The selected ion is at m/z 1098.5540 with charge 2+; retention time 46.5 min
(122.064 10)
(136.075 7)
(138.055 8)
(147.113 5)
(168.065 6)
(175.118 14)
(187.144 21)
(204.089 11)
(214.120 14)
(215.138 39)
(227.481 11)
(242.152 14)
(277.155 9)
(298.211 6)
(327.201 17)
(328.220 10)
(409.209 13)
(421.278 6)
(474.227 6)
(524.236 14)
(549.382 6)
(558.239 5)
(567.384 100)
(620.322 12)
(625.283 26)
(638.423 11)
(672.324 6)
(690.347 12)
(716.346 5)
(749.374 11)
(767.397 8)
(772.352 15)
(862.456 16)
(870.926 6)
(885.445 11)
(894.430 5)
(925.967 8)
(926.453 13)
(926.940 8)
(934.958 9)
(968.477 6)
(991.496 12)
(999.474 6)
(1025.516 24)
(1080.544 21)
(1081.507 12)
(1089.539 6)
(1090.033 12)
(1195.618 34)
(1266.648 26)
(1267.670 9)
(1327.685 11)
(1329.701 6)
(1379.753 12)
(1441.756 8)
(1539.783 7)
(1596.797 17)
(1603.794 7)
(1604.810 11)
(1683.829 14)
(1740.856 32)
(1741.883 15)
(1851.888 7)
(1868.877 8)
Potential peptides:
1. TLLQGSGC[Carbamidomethyl]LAGIYLEESKEK, 90%
Chemical formula: C95H158N24O33S
Monoisotopic mass: 2195.1144 Da
Precursor mass error: -9.5 ppm
Share of listed intensity explained: 45%
Bond coverage: 14 of 19
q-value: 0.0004
Protein match: Plectin (PLEC, A0A3Q1MRS3)
Position in protein: 3514-3533
Species: Bos taurus
Observed mass: 2195.093 Da
Residues whose order the peaks leave open: T1-L2, G11-I12, E16-E19
Explained peaks: 136.075 imm. Y; 147.113 y1; 187.144 a2; 215.138 b2; 242.152 int(LQ); 277.155 int(IY); 328.220 b3; 620.322 y5; 749.374 y6; 862.456 y7; 870.926 y16^2; 925.967 y17-H2O^2; 926.453 y17-NH3^2; 934.958 y17^2; 991.496 y18^2; 1025.516 y8; 1089.539 precursor-H2O^2; 1090.033 precursor-NH3^2; 1195.618 y10; 1266.648 y11; 1379.753 y12; 1539.783 y13; 1596.797 y14; 1683.829 y15; 1740.856 y16; 1851.888 y17-NH3; 1868.877 y17

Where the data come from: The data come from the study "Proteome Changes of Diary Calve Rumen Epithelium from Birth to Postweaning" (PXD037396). In terms of species, the sample is from Bos taurus. The sample: strain: Holstein; material: rumen epithelium. The digestion used trypsin. The instrument in this experiment was Q Exactive HF; ions were fragmented by HCD.